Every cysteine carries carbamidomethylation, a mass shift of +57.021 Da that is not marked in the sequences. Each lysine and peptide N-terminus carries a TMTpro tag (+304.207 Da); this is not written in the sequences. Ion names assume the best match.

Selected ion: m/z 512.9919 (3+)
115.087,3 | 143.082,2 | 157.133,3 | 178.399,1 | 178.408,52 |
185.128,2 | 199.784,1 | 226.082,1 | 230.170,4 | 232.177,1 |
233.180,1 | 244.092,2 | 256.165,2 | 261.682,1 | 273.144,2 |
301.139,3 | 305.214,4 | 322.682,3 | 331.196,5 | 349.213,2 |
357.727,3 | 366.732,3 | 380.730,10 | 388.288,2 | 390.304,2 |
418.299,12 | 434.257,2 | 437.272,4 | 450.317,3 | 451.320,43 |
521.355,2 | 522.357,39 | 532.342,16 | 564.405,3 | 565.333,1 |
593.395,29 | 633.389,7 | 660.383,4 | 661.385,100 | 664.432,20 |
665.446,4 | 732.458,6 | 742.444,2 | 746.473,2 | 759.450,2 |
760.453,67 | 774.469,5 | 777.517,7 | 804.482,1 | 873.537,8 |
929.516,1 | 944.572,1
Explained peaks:
ion	m/z
y1+	451.320
y2+	522.357
y2++	261.682
y3+	593.395
y4+	664.432
y5+	777.517
b1+	418.299
b2+	532.342
b3+	661.385
b4+	760.453
b5+	873.537
b6+	944.572
b4-H2O+	742.444
a1+	390.304
a3+	633.389
a4+	732.458
internal-AA-CO	115.087
internal-AA	143.082
internal-LA-CO	157.133
internal-LA	185.128
internal-NE-H2O	226.082
internal-NE	244.092
internal-LAA	256.165
intact tag	305.214
Candidate: INEVLAAAK [confident, 99%]
Modified residues: only the fixed ones
Share of listed intensity explained: 75%
Bond coverage: 8 of 8
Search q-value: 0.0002
Source protein: Centrosomal protein of 152 kDa (CEP152, O94986)
Protein positions: 990-998
Protein's organism: Homo sapiens
Observed mass: 1535.954 Da

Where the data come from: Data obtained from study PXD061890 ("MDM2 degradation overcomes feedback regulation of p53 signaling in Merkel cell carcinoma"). Species of origin: Homo sapiens. Cleavage enzyme: trypsin. Data were collected with HCD fragmentation on Orbitrap Fusion Lumos.